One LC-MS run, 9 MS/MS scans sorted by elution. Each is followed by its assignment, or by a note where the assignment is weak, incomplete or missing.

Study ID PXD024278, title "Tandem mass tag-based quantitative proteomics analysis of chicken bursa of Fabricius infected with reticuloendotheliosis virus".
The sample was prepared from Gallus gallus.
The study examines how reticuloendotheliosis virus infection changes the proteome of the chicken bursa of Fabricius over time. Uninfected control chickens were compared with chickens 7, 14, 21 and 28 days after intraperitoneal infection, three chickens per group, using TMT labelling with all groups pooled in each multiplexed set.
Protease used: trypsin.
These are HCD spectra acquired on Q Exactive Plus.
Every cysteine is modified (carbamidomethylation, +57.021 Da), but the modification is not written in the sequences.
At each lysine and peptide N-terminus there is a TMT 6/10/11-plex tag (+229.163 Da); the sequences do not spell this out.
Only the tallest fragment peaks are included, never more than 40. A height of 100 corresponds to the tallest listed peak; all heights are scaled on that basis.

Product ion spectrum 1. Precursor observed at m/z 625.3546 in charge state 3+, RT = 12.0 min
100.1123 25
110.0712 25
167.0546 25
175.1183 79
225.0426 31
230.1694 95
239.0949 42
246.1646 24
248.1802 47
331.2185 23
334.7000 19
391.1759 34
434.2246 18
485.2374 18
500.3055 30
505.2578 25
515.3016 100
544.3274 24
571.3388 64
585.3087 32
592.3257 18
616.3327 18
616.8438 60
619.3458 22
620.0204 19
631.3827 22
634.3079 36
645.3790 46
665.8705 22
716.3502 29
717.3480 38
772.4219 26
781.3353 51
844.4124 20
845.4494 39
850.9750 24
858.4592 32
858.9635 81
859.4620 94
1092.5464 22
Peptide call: TVNVSDSKPQGQR
Match probability: 0.75
Fragment ions: 175.1183 (y(1)); 585.3087 (y(5)); 515.3016 (y(7)(2+)); 616.3327 (y(9)(2+)); 665.8705 (y(10)(2+)); 772.4219 (y(12)(2+)); 331.2185 (b(1)); 544.3274 (b(3)); 845.4494 (b(6)); 645.3790 (b(8)(2+)); 619.3458 (precursor-H2O(3+)); 230.1694 (tag ion)

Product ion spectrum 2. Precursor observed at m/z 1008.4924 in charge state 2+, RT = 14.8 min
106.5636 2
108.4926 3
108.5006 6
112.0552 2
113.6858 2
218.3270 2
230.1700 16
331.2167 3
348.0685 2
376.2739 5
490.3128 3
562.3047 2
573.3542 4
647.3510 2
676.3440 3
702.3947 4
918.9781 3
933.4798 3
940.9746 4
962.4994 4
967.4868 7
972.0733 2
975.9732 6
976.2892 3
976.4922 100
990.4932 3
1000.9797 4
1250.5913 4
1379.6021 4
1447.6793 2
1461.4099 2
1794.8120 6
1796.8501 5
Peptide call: TSSGGGSGGLMEEM(ox)NK
Match probability: 0.80
Lower-ranked matches: TSSGGGSGGLM(ox)EEMNK (confidence 0.10)
Fragment ions (first sequence): 376.2739 (y(1)); 490.3128 (y(2)); 331.2167 (b(1)); 562.3047 (b(4)); 676.3440 (b(6)); 990.4932 (b(10)); 1250.5913 (b(12)); 573.3542 (y(3)-CH4SO); 702.3947 (y(4)-CH4SO); 976.4922 (precursor-CH4SO(2+)); 230.1700 (tag ion)

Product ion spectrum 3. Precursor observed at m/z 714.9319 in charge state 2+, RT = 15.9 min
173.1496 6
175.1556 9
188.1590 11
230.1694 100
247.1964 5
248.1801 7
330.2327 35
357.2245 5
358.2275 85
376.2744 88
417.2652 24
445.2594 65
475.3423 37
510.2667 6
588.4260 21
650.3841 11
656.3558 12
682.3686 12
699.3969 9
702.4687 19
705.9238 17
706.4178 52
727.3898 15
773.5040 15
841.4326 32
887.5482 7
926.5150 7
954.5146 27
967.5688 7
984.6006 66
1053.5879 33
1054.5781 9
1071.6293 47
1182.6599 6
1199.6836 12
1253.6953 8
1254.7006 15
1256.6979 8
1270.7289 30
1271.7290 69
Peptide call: QSPNANLVK
Match probability: 0.99
Mods: only the fixed ones
Molecular formula: C57[13C]8H111N15[15N]2O18
Mass error: -0.7 ppm
Share of listed intensity explained: 78%
Stretches of unproven order: none
Fragment ions: 376.2744 (y(1)); 475.3423 (y(2)); 588.4260 (y(3)); 702.4687 (y(4)); 773.5040 (y(5)); 887.5482 (y(6)); 984.6006 (y(7)); 1071.6293 (y(8)); 358.2275 (b(1)); 445.2594 (b(2)); 656.3558 (b(4)); 727.3898 (b(5)); 841.4326 (b(6)); 954.5146 (b(7)); 1053.5879 (b(8)); 967.5688 (y(7)-NH3); 330.2327 (a(1)); 417.2652 (a(2)); 699.3969 (a(5)); 705.9238 (precursor-H2O(2+)); 706.4178 (precursor-NH3(2+)); 510.2667 (internal PNANL); 230.1694 (tag ion)

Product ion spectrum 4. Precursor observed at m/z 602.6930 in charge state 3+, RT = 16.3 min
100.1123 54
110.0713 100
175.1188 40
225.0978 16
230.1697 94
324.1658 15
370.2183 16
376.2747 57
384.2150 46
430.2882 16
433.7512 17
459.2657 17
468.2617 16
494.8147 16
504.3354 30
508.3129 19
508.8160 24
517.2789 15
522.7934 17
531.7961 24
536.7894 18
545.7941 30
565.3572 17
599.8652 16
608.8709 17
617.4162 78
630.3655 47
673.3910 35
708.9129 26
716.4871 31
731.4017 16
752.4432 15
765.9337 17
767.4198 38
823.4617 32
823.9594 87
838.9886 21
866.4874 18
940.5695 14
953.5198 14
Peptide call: TEGLHVSHVLQK
Match probability: 0.99
Mods: only the fixed ones
Molecular formula: C75[13C]8H138N20[15N]2O22
Mass error: +0.4 ppm
Share of listed intensity explained: 56%
Stretches of unproven order: T1-G3
Fragment ions: 376.2747 (y(1)); 504.3354 (y(2)); 617.4162 (y(3)); 716.4871 (y(4)); 940.5695 (y(6)); 517.2789 (b(3)); 630.3655 (b(4)); 767.4198 (b(5)); 384.2150 (b(5)(2+)); 866.4874 (b(6)); 433.7512 (b(6)(2+)); 953.5198 (b(7)); 545.7941 (b(8)(2+)); 468.2617 (b(7)-H2O(2+)); 536.7894 (b(8)-H2O(2+)); 225.0978 (internal SH); 324.1658 (internal HVS); 110.0713 (Imm-H); 230.1697 (tag ion)

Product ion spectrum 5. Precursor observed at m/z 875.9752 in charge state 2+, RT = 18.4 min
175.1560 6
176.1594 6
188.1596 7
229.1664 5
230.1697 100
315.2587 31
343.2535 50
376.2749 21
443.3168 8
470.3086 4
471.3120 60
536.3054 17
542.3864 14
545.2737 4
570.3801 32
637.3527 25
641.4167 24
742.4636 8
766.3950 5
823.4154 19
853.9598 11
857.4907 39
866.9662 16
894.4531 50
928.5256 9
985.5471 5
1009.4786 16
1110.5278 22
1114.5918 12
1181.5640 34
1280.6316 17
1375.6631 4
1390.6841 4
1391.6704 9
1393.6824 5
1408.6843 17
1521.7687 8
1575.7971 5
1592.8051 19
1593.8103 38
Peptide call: IQVATDAGETCK
Match probability: 0.99
Mods: only the fixed ones
Molecular formula: C68[13C]8H129N17[15N]2O25S
Mass error: +1.2 ppm
Share of listed intensity explained: 85%
Stretches of unproven order: none
Fragment ions: 376.2749 (y(1)); 536.3054 (y(2)); 637.3527 (y(3)); 766.3950 (y(4)); 823.4154 (y(5)); 894.4531 (y(6)); 1009.4786 (y(7)); 1110.5278 (y(8)); 1181.5640 (y(9)); 1280.6316 (y(10)); 1408.6843 (y(11)); 343.2535 (b(1)); 471.3120 (b(2)); 570.3801 (b(3)); 641.4167 (b(4)); 742.4636 (b(5)); 857.4907 (b(6)); 928.5256 (b(7)); 985.5471 (b(8)); 1114.5918 (b(9)); 1375.6631 (b(11)); 1390.6841 (y(11)-H2O); 1391.6704 (y(11)-NH3); 315.2587 (a(1)); 443.3168 (a(2)); 542.3864 (a(3)); 866.9662 (precursor-H2O(2+)); 230.1697 (tag ion)

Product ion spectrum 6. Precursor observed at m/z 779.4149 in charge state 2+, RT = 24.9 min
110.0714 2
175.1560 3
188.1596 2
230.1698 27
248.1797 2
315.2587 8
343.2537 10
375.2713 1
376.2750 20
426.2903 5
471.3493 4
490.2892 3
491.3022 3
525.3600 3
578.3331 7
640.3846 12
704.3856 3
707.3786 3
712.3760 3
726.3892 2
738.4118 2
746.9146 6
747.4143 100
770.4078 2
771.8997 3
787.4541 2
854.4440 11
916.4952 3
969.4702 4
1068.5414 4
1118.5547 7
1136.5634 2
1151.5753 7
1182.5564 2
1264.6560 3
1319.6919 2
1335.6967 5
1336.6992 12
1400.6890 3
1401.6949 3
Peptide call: LM(ox)VDFESDK
Match probability: 0.99
Mods: oxidation on M2
Molecular formula: C63[13C]8H114N12[15N]2O22S
Mass error: -0.6 ppm
Share of listed intensity explained: 81%
Stretches of unproven order: none
Fragment ions: 376.2750 (y(1)); 491.3022 (y(2)); 578.3331 (y(3)); 707.3786 (y(4)); 854.4440 (y(5)); 969.4702 (y(6)); 1068.5414 (y(7)); 343.2537 (b(1)); 490.2892 (b(2)); 704.3856 (b(4)); 1182.5564 (b(8)); 1151.5753 (y(8)-CH4SO); 426.2903 (b(2)-CH4SO); 525.3600 (b(3)-CH4SO); 640.3846 (b(4)-CH4SO); 787.4541 (b(5)-CH4SO); 916.4952 (b(6)-CH4SO); 1118.5547 (b(8)-CH4SO); 315.2587 (a(1)); 747.4143 (precursor-CH4SO(2+)); 770.4078 (precursor-H2O(2+)); 230.1698 (tag ion)

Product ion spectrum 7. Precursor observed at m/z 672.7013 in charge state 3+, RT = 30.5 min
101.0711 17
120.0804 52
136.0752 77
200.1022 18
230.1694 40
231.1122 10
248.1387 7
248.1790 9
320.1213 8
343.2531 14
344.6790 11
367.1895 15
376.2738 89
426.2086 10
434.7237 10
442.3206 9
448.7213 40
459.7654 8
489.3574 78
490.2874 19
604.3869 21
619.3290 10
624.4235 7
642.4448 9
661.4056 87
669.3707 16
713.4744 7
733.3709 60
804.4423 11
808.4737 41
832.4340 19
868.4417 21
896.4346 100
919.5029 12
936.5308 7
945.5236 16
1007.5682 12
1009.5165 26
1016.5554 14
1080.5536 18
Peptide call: LM(ox)ENYLAQFGDIK
Match probability: 0.99
Mods: oxidation on M2
Molecular formula: C86[13C]8H148N18[15N]2O26S
Mass error: +0.9 ppm
Share of listed intensity explained: 85%
Stretches of unproven order: none
Fragment ions: 376.2738 (y(1)); 489.3574 (y(2)); 604.3869 (y(3)); 661.4056 (y(4)); 808.4737 (y(5)); 936.5308 (y(6)); 1007.5682 (y(7)); 343.2531 (b(1)); 490.2874 (b(2)); 619.3290 (b(3)); 733.3709 (b(4)); 896.4346 (b(5)); 1009.5165 (b(6)); 1080.5536 (b(7)); 919.5029 (y(6)-NH3); 459.7654 (y(6)-H2O(2+)); 669.3707 (b(4)-CH4SO); 832.4340 (b(5)-CH4SO); 945.5236 (b(6)-CH4SO); 1016.5554 (b(7)-CH4SO); 868.4417 (a(5)); 200.1022 (internal AQ); 320.1213 (internal FGD); 101.0711 (Imm-Q); 120.0804 (Imm-F); 136.0752 (Imm-Y); 230.1694 (tag ion)

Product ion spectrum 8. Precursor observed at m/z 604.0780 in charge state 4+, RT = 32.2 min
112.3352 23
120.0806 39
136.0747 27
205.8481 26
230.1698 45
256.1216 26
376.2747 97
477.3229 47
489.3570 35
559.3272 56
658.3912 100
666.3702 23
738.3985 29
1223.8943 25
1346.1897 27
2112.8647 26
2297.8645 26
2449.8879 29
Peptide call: LSEVISEVTSNSLSTCTK
Match probability: 0.90
Mods: only the fixed ones
Molecular formula: C96[13C]8H179N23[15N]2O37S
Mass error: +0.2 ppm
Share of listed intensity explained: 53%
Stretches of unproven order: L1-E3, I5-S14, T15-C16
Fragment ions: 376.2747 (y(1)); 477.3229 (y(2)); 738.3985 (y(4)); 559.3272 (b(3)); 658.3912 (b(4)); 230.1698 (tag ion)

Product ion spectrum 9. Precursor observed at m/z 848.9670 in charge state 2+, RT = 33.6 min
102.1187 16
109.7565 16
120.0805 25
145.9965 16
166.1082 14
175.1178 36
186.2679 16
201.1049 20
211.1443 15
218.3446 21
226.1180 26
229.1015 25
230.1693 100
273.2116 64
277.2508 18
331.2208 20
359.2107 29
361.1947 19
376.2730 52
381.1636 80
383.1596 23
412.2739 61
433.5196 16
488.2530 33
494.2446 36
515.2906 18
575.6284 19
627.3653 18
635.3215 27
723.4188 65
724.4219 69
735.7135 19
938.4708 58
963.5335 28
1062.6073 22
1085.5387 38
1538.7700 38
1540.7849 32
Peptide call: EEFVGFFPQIVR
Match probability: 0.95
Mods: only the fixed ones
Molecular formula: C79[13C]4H122N17[15N]O20
Mass error: +0.4 ppm
Share of listed intensity explained: 33%
Stretches of unproven order: G5-F6, P8-V11
Fragment ions: 175.1178 (y(1)); 963.5335 (y(8)); 1062.6073 (y(9)); 359.2107 (b(1)); 488.2530 (b(2)); 635.3215 (b(3)); 938.4708 (b(6)); 1085.5387 (b(7)); 331.2208 (a(1)); 120.0805 (Imm-F); 230.1693 (tag ion)